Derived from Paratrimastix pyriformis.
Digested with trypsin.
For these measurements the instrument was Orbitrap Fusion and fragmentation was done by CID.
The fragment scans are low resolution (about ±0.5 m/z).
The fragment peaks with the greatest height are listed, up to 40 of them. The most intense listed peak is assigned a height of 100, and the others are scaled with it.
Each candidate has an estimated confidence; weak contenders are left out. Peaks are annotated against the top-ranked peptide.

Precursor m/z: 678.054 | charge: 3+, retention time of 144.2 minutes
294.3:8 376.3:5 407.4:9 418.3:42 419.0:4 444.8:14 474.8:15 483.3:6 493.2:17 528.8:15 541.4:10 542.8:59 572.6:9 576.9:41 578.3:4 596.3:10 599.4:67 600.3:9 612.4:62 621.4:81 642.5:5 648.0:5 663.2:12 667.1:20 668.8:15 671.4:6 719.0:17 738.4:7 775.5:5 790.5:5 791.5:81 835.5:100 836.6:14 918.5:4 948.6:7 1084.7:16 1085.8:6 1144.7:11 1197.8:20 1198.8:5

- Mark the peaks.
  y_4 483.3, y_5 596.3, y_7 738.4, y_8 835.5, y_8^2+ 418.3, y_9 948.6, y_9^2+ 474.8, y_11 1144.7, y_12^2+ 621.4, b_5 791.5, b_6^2+ 444.8, b_7^2+ 493.2, b_8 1084.7, b_8^2+ 542.8, b_9 1197.8, b_9^2+ 599.4, b_10^2+ 648.0, b_12^2+ 719.0, b_13^2+ 775.5, y_5-H2O 578.3, y_8 isotope 836.6, b_8 isotope 1085.8, b_9 isotope 1198.8

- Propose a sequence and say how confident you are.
  1. [+229.1629]-YAVDLPPVLPAALQQAH (99%)

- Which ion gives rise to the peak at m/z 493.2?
  That peak, m/z 493.2, is b_7^2+: the first 7 residues (YAVDLPP), charge 2+.